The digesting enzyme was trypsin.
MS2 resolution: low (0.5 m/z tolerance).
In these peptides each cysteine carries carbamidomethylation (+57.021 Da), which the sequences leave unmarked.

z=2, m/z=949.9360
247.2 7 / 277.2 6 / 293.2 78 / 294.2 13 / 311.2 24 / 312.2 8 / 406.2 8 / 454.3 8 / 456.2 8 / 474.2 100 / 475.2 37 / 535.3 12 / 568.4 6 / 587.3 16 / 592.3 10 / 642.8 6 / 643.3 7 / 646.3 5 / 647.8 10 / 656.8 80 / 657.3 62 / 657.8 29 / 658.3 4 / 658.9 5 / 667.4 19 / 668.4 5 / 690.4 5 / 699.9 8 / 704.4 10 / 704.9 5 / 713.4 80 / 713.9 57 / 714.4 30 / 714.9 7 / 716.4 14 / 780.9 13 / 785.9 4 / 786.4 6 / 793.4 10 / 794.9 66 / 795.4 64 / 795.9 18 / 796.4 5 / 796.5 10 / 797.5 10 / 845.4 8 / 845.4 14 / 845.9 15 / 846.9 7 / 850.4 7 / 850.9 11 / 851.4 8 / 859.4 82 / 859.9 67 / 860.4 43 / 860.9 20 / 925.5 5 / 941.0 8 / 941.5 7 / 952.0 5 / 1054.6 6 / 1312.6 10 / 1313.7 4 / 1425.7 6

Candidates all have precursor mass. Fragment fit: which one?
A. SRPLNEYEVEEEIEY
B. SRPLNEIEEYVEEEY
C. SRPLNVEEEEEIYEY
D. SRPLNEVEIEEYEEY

C, which is SRPLNVEEEEEIYEY.

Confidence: confident
Peak identities: {"293.2": "y2-H2O", "311.2": "y2", "454.3": "b4", "456.2": "y3-H2O", "474.2": "y3", "475.2": "y3 isotope", "568.4": "b5", "587.3": "y4", "592.3": "b10(2+)", "656.8": "b11(2+)", "667.4": "b6", "668.4": "b6 isotope", "713.4": "b12(2+)", "716.4": "y5", "794.9": "b13(2+)", "796.4": "b7", "845.4": "y6", "859.4": "b14(2+)", "925.5": "b8", "941.0": "precursor-H2O(2+)", "1054.6": "b9", "1312.6": "b11", "1425.7": "b12"}